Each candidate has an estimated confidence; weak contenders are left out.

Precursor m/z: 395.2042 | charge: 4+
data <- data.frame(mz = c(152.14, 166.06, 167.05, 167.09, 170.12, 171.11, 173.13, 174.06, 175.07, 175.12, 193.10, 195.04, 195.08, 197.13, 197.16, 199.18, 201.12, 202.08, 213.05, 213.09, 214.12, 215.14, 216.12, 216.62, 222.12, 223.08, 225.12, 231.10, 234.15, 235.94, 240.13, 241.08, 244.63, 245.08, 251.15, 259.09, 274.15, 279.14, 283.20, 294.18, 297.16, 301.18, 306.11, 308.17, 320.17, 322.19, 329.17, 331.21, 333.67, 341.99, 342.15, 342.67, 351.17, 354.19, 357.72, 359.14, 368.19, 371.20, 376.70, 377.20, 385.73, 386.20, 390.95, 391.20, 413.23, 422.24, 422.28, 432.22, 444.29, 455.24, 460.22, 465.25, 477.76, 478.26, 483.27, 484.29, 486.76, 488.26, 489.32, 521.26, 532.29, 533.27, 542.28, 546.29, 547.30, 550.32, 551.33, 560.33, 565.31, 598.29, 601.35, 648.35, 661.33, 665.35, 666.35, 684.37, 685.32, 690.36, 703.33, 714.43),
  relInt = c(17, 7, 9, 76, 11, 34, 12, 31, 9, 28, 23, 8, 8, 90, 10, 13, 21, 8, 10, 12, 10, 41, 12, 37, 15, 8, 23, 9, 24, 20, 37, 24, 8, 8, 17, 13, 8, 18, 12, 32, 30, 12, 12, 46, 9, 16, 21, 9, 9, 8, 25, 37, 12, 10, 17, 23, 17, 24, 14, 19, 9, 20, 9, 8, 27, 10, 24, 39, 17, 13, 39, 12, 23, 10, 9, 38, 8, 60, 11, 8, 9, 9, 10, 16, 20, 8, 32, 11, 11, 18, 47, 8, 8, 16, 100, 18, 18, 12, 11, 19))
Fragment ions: 294.18: y2, 488.26: y3, 244.63: y3++, 601.35: y4, 301.18: y4++, 201.12: y4+++, 714.43: y5, 357.72: y5++, 422.24: y6++, 486.76: y7++, 661.33: y10++, 413.23: y6-H2O++, 477.76: y7-H2O++, 542.28: y8-H2O++, 240.13: b2-NH3, 297.16: b3-NH3, 460.22: b4-NH3, 455.24: internal IH[Carbamidomethyl]F
Possible sequences:
1. QKGYEEEIIH[Carbamidomethyl]FK 0.90
Chemical formula: C72H108N18O22 | Precursor mass error: -0.5 ppm | Bond coverage: 7 of 11 | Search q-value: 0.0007 | From protein: DNA repair protein RAD50 (RAD50, Q92878) | Residues: 1078-1089 | Protein's organism: Homo sapiens | Observed mass: 1576.788 Da | Residues the ladder does not order: Q1-K2, G3-E5, F11-K12

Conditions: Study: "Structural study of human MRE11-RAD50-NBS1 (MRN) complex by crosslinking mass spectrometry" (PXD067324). This one is from Homo sapiens. Recorded for this sample: material: purified recombinant MRN complex with ATM and DNA; strain: Expi293F (expression host); treatment: BS3 crosslinking with 80 bp dsDNA, ATP and ATM; extract: in-gel trypsin digest. Digestion of the proteins employed trypsin. Data acquired on Orbitrap Exploris 480. The peak lists were processed by MaxQuant, which moves fragments of known charge to their 1+ m/z.